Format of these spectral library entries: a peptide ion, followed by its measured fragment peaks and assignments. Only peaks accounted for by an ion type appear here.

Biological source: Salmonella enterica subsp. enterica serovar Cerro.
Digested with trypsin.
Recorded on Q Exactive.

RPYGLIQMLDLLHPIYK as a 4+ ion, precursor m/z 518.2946
(147.113) 701 = y1
(310.176) 3048 = y2
(342.203) 395 = internal LDL
(360.159) 888 = internal MLD
(374.206) 448 = internal PIY
(417.221) 373 = b3
(423.260) 433 = y3
(474.247) 3500 = b4
(499.786) 710 = y8²⁺
(520.312) 4852 = y4
(559.336) 6061 = a5
(587.330) 9999 = b5
(657.371) 1662 = y5
(672.421) 2145 = a6
(700.414) 2308 = b6
(770.456) 1228 = y6
(828.477) 1052 = b7
(883.538) 439 = y7
(1111.655) 778 = y9
How sure: almost certain

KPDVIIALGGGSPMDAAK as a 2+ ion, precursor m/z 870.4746
(129.102) 3851 = y1-H2O
(130.086) 1247 = y1-NH3
(147.113) 2949 = y1
(171.113) 462 = internal LG
(187.071) 485 = internal DA
(201.124) 553 = y2-NH3
(213.087) 1960 = internal PD
(218.150) 1592 = y2
(226.155) 3311 = b2
(242.149) 407 = internal ALG
(289.187) 3460 = y3
(298.212) 421 = internal IIA
(312.155) 5316 = internal PDV
(323.171) 2015 = b3-H2O
(328.185) 454 = internal DVI
(341.183) 1977 = b3
(344.127) 2757 = internal PMD
(404.214) 1982 = y4
(412.255) 1417 = a4
(415.166) 542 = internal PMDA
(425.240) 3082 = internal PDVI
(440.249) 3405 = b4
(486.201) 1009 = internal PMDAA
(525.338) 2640 = a5
(538.320) 1371 = internal PDVII
(553.334) 5426 = b5
(609.359) 404 = internal PDVIIA
(614.299) 550 = y6-H2O
(632.307) 4974 = y6
(638.425) 1277 = a6
(648.410) 375 = b6-H2O
(666.417) 3868 = b6
(709.462) 423 = a7
(717.381) 397 = b15-H2O²⁺
(719.333) 451 = y7
(737.458) 4000 = b7
(776.360) 1318 = y8
(822.548) 501 = a8
(833.382) 2024 = y9
(850.538) 4036 = b8
(861.459) 1636 = precursor-H2O²⁺
(872.396) 466 = y10-H2O
(890.401) 9999 = y10
(907.555) 490 = b9
(1003.487) 4844 = y11
(1074.523) 6920 = y12
(1090.624) 420 = b12-H2O
(1108.633) 2681 = b12
(1187.607) 6222 = y13
(1300.695) 2851 = y14
(1451.768) 502 = b15
(1514.794) 1129 = y16
(1593.829) 423 = b17
(1611.847) 1134 = y17
How sure: almost certain

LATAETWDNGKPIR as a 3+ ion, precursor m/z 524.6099
(157.133) 8044 = a2
(158.092) 591 = y1-NH3
(159.092) 3111 = W immonium
(175.119) 7012 = y1
(185.128) 4878 = b2
(268.165) 886 = b3-H2O
(284.124) 1147 = internal TAE-H2O
(302.135) 1818 = internal TAE
(385.255) 9999 = y3
(493.265) 1920 = y8²⁺
(493.767) 1960 = y8²⁺ isotope
(543.792) 3630 = y9²⁺
(570.375) 2594 = y5
(599.301) 1848 = y10-H2O²⁺
(608.309) 2061 = y10²⁺
(608.814) 2130 = y10²⁺ isotope
(643.829) 2334 = y11²⁺
(667.386) 675 = y6-NH3
(684.413) 4102 = y6
(799.445) 5408 = y7
(985.516) 4712 = y8
(1086.576) 2369 = y9
(1087.575) 2385 = y9 isotope
How sure: almost certain